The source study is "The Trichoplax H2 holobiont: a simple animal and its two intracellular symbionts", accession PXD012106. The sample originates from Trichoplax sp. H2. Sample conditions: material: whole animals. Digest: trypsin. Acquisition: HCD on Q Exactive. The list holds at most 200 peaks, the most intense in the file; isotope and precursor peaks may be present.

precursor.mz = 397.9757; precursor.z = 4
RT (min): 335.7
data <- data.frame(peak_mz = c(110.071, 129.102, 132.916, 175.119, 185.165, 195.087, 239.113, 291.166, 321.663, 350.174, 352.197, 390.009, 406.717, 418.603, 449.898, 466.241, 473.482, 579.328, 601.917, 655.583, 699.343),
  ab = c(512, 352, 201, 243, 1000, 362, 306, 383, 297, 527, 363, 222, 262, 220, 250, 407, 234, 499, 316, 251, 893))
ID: (pyro)-QLAQSSTIVRYLAR [60%]
Precursor neutral mass: 1587.874 Da
Assigned peaks:
b7 699.343
y1 175.119